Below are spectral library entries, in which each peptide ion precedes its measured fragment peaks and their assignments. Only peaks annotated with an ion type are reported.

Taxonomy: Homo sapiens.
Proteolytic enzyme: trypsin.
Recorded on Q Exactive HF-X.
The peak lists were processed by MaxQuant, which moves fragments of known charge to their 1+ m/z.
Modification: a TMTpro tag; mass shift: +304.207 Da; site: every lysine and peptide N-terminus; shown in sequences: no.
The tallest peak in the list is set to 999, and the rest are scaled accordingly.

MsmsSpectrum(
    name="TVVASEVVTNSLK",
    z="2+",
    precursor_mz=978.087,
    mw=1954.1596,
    peaks=[(305.214, 523, "whole tag"), (406.262, 527, "b1"), (451.321, 999, "y1"), (505.331, 505, "b2"), (564.406, 226, "y2"), (604.400, 579, "b3"), (651.436, 291, "y3"), (675.436, 433, "b4"), (762.470, 156, "b5"), (765.481, 220, "y4"), (866.529, 463, "y5"), (873.500, 145, "b6-H2O"), (891.513, 495, "b6"), (990.583, 523, "b7"), (1089.651, 383, "b8"), (1280.745, 162, "y9"), (1351.777, 180, "y10")]
)
ID confidence: 0.99

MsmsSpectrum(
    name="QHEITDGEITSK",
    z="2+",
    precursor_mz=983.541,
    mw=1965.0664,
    peaks=[(267.109, 115, "internal HE"), (305.214, 285, "whole tag"), (405.278, 182, "a1"), (433.273, 777, "b1"), (451.320, 359, "y1"), (538.353, 401, "y2"), (542.338, 175, "a2"), (570.333, 409, "b2"), (639.401, 483, "y3"), (671.380, 185, "a3"), (699.376, 919, "b3"), (752.485, 249, "y4"), (784.467, 110, "a4"), (812.460, 488, "b4"), (895.496, 76, "b5-H2O"), (913.507, 141, "b5"), (938.549, 635, "y6"), (1028.534, 707, "b6"), (1053.577, 184, "y7"), (1085.556, 75, "b7"), (1154.623, 370, "y8"), (1186.606, 86, "a8"), (1214.599, 422, "b8"), (1267.708, 207, "y9"), (1327.683, 195, "b9"), (1396.753, 138, "y10"), (1410.716, 83, "b10-H2O"), (1533.809, 205, "y11"), (1966.076, 999, "prec")]
)
ID confidence: 0.99

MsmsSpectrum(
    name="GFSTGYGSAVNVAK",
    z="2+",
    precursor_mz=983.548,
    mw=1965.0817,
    peaks=[(136.076, 198, "immonium Y"), (305.214, 480, "whole tag"), (362.236, 326, "b1"), (451.321, 999, "y1"), (481.310, 150, "a2"), (509.305, 309, "b2"), (522.358, 741, "y2"), (596.338, 264, "b3"), (621.427, 286, "y3"), (697.386, 268, "b4"), (735.470, 441, "y4"), (754.407, 336, "b5"), (834.539, 181, "y5"), (889.476, 220, "a6"), (905.577, 130, "y6"), (917.472, 363, "b6"), (974.488, 173, "b7"), (1049.628, 220, "y8"), (1061.525, 338, "b8"), (1114.549, 177, "b9-H2O"), (1132.561, 410, "b9"), (1231.630, 373, "b10"), (1345.674, 473, "b11"), (1444.739, 252, "b12"), (1515.779, 151, "b13"), (1966.094, 919, "prec")]
)
ID confidence: 0.99